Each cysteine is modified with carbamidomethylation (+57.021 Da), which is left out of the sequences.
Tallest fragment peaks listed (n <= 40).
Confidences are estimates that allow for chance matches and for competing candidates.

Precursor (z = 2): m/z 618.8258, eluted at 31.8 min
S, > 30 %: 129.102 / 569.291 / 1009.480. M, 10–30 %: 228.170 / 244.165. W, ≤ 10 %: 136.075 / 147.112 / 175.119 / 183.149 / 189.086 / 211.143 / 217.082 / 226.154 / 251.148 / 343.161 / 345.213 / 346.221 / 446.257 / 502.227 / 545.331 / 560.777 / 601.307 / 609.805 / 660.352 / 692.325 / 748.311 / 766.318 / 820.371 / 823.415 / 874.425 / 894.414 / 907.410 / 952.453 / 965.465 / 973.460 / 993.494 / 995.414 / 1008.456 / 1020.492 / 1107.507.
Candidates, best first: {"VKGEYDVTTPK": 0.99}
Modified residues: none
Theoretical neutral mass: 1235.6398 Da
Explained intensity: 80%
Backbone bonds with an ion: 10 of 10
Neutral mass: 1235.637 Da
Peaks accounted for: 129.102 [y1-H2O], 136.075 [Y immonium], 147.112 [y1], 211.143 [b2-NH3], 226.154 [y2-H2O], 228.170 [b2], 244.165 [y2], 345.213 [y3], 446.257 [y4], 545.331 [y5], 560.777 [y10-NH3++], 569.291 [y10++], 660.352 [y6], 692.325 [b6], 823.415 [y7], 874.425 [b8-H2O], 952.453 [y8], 993.494 [b9], 1009.480 [y9]

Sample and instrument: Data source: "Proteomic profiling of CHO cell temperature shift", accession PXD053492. The sample comes from Cricetulus griseus. Sample details: strain: CHO-K1 (monoclonal antibody producing); material: cells; medium: SFM-II; treatment: temperature shift to 31 °C. Enzyme used for proteolysis: trypsin. The instrument was Orbitrap Eclipse, and the fragmentation method was HCD.